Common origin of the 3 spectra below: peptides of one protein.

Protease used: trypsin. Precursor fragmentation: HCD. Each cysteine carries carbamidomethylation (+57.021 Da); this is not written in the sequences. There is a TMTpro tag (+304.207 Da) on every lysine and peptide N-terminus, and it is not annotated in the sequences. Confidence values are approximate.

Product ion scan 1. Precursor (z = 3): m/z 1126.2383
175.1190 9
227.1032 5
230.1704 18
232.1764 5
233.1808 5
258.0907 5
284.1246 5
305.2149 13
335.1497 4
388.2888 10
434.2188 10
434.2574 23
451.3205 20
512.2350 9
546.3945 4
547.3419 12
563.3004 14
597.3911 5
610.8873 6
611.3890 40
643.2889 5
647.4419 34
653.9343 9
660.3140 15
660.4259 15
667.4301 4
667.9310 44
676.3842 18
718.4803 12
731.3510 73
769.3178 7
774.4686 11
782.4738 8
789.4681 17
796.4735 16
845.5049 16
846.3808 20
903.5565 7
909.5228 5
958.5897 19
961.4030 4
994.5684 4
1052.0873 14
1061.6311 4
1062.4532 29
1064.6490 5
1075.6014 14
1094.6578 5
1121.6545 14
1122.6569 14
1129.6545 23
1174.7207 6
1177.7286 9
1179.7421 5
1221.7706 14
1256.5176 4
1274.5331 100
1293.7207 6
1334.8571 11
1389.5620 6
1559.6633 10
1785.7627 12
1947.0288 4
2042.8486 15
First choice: EELLKLPCPEGLDPDTDDAPEVCR [0.99]
Fragment matches:
175.1190 9 y1
227.1032 5 int. PE
230.1704 18 unknown
232.1764 5 unknown
233.1808 5 unknown
258.0907 5 int. PC
284.1246 5 int. PEG
305.2149 13 tag ion
335.1497 4 y2
388.2888 10 unknown
434.2188 10 y3
434.2574 23 b1
451.3205 20 unknown
512.2350 9 int. PEGLD
546.3945 4 int. LK
547.3419 12 unknown
563.3004 14 b2
597.3911 5 unknown
610.8873 6 unknown
611.3890 40 b5++
643.2889 5 y5-NH3
647.4419 34 unknown
653.9343 9 unknown
660.3140 15 y5
660.4259 15 unknown
667.4301 4 unknown
667.9310 44 b6++
676.3842 18 b3
718.4803 12 unknown
731.3510 73 y6
769.3178 7 unknown
774.4686 11 unknown
782.4738 8 unknown
789.4681 17 b4
796.4735 16 b8++
845.5049 16 unknown
846.3808 20 y7
903.5565 7 unknown
909.5228 5 b10++
958.5897 19 unknown
961.4030 4 y8
994.5684 4 b12++
1052.0873 14 b13++
1061.6311 4 unknown
1062.4532 29 y9
1064.6490 5 unknown
1075.6014 14 unknown
1094.6578 5 unknown
1121.6545 14 unknown
1122.6569 14 unknown
1129.6545 23 unknown
1174.7207 6 unknown
1177.7286 9 unknown
1179.7421 5 unknown
1221.7706 14 b5
1256.5176 4 y11-H2O
1274.5331 100 y11
1293.7207 6 unknown
1334.8571 11 b6
1389.5620 6 y12
1559.6633 10 y14
1785.7627 12 y16
1947.0288 4 unknown
2042.8486 15 y18

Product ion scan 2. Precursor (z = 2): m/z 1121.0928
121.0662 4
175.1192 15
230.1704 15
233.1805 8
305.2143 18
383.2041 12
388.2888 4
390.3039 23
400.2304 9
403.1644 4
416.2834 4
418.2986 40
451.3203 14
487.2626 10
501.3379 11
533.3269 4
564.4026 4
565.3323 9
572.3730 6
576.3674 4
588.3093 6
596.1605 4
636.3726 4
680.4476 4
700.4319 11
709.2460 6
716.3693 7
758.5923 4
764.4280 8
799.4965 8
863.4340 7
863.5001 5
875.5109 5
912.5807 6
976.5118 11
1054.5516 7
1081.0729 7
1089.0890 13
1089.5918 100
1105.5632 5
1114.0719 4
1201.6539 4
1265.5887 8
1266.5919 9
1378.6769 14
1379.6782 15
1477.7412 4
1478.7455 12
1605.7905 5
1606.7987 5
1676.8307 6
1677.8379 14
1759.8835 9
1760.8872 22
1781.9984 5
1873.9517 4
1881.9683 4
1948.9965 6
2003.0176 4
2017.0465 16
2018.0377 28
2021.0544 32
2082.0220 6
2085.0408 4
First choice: LM[+15.9949]AQVLCELFQTSPQR [0.99]
Fragment matches:
121.0662 4 unknown
175.1192 15 y1
230.1704 15 unknown
233.1805 8 unknown
305.2143 18 tag ion
383.2041 12 y3-NH3
388.2888 4 unknown
390.3039 23 a1
400.2304 9 y3
403.1644 4 int. LCE
416.2834 4 unknown
418.2986 40 b1
451.3203 14 unknown
487.2626 10 y4
501.3379 11 b2-CH4SO
533.3269 4 unknown
564.4026 4 unknown
565.3323 9 b2
572.3730 6 b3-CH4SO
576.3674 4 unknown
588.3093 6 y5
596.1605 4 unknown
636.3726 4 b3
680.4476 4 unknown
700.4319 11 b4-CH4SO
709.2460 6 unknown
716.3693 7 y6
758.5923 4 unknown
764.4280 8 b4
799.4965 8 b5-CH4SO
863.4340 7 y7
863.5001 5 b5
875.5109 5 unknown
912.5807 6 b6-CH4SO
976.5118 11 y8
1054.5516 7 unknown
1081.0729 7 unknown
1089.0890 13 p-CH4SO++
1089.5918 100 unknown
1105.5632 5 y9
1114.0719 4 unknown
1201.6539 4 b8-CH4SO
1265.5887 8 y10
1266.5919 9 y10 iso1
1378.6769 14 y11
1379.6782 15 y11 iso1
1477.7412 4 y12
1478.7455 12 unknown
1605.7905 5 y13
1606.7987 5 y13 iso1
1676.8307 6 y14
1677.8379 14 unknown
1759.8835 9 y15-CH4SO
1760.8872 22 unknown
1781.9984 5 unknown
1873.9517 4 unknown
1881.9683 4 unknown
1948.9965 6 unknown
2003.0176 4 unknown
2017.0465 16 unknown
2018.0377 28 unknown
2021.0544 32 unknown
2082.0220 6 unknown
2085.0408 4 unknown

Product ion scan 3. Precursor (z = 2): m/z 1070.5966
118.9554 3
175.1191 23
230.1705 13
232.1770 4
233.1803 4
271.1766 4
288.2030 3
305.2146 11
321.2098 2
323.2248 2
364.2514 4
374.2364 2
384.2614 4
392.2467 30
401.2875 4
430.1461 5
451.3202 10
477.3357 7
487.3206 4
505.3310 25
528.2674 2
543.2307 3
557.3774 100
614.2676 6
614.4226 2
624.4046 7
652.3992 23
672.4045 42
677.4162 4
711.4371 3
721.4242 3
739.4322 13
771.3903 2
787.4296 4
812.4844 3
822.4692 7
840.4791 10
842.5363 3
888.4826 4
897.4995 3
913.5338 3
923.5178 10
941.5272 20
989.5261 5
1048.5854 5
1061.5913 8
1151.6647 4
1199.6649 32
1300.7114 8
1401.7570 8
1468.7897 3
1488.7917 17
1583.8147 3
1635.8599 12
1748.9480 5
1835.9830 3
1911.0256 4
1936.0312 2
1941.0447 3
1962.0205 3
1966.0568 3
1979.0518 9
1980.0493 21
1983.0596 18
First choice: SLFSTTPLTTDDGVLLR [0.99]
Fragment matches:
118.9554 3 unknown
175.1191 23 y1
230.1705 13 unknown
232.1770 4 unknown
233.1803 4 unknown
271.1766 4 y2-NH3
288.2030 3 y2
305.2146 11 tag ion
321.2098 2 unknown
323.2248 2 unknown
364.2514 4 a1
374.2364 2 unknown
384.2614 4 y3-NH3
392.2467 30 b1
401.2875 4 y3
430.1461 5 unknown
451.3202 10 unknown
477.3357 7 a2
487.3206 4 b2-H2O
505.3310 25 b2
528.2674 2 int. PLTTD
543.2307 3 unknown
557.3774 100 y5
614.2676 6 unknown
614.4226 2 unknown
624.4046 7 a3
652.3992 23 b3
672.4045 42 y6
677.4162 4 unknown
711.4371 3 a4
721.4242 3 b4-H2O
739.4322 13 b4
771.3903 2 unknown
787.4296 4 y7
812.4844 3 a5
822.4692 7 b5-H2O
840.4791 10 b5
842.5363 3 unknown
888.4826 4 y8
897.4995 3 unknown
913.5338 3 a6
923.5178 10 b6-H2O
941.5272 20 b6
989.5261 5 y9
1048.5854 5 unknown
1061.5913 8 p-H2O++
1151.6647 4 b8
1199.6649 32 y11
1300.7114 8 y12
1401.7570 8 y13
1468.7897 3 b11
1488.7917 17 y14
1583.8147 3 b12
1635.8599 12 y15
1748.9480 5 y16
1835.9830 3 unknown
1911.0256 4 unknown
1936.0312 2 unknown
1941.0447 3 unknown
1962.0205 3 unknown
1966.0568 3 b16
1979.0518 9 unknown
1980.0493 21 unknown
1983.0596 18 unknown

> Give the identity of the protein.
Dual E2 ubiquitin-conjugating enzyme/E3 ubiquitin-protein ligase BIRC6 (BIRC6, Q9NR09, Homo sapiens).